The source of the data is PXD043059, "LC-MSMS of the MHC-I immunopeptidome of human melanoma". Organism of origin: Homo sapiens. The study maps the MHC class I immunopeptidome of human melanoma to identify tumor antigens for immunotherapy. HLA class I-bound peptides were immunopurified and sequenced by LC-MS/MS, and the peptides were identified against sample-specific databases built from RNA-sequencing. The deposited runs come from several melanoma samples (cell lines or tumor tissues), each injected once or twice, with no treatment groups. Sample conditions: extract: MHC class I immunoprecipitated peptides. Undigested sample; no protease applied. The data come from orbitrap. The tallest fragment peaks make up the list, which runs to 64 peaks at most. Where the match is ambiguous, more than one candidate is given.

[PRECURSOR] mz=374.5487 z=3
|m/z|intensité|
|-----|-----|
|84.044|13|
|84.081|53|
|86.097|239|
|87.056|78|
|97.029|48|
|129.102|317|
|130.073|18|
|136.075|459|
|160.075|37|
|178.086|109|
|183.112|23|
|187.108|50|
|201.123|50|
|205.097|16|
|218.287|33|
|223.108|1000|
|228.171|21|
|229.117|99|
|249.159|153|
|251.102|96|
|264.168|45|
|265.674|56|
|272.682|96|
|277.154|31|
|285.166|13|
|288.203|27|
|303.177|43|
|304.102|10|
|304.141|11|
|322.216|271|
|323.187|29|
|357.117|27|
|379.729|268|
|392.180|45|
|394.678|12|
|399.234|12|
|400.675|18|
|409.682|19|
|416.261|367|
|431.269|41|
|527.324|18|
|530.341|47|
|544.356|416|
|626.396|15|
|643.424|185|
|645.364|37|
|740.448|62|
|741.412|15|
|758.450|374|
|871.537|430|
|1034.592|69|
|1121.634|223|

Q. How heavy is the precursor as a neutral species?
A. 1120.624 Da, where the mass equals 3 times (m/z − 1.00728).

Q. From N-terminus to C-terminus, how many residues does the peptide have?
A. 9 amino acid residues.

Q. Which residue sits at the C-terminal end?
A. Leucine or isoleucine, i.e. L/I.

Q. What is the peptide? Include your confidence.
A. SYLDVKQRL
Estimated confidence: 99%

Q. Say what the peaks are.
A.
288.203: y(2)
416.261: y(3)
544.356: y(4)
272.682: y(4) 2+
643.424: y(5)
322.216: y(5) 2+
758.450: y(6)
379.729: y(6) 2+
871.537: y(7)
1034.592: y(8)
251.102: b(2)
399.234: y(3)-NH3
527.324: y(4)-NH3
264.168: y(4)-NH3 2+
626.396: y(5)-NH3
740.448: y(6)-H2O
223.108: a(2)
1121.634: precursor
201.123: internal LD-CO
228.171: internal VK
229.117: internal LD
249.159: internal YL-CO
277.154: internal YL
285.166: internal QR
392.180: internal YLD
84.044: Imm-Q-NH3
84.081: Imm-K-NH3
86.097: Imm-L/I
136.075: Imm-Y

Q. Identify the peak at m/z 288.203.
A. m/z 288.203 is y(2): the last 2 residues (RL), charge 1+.

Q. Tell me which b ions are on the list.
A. b2.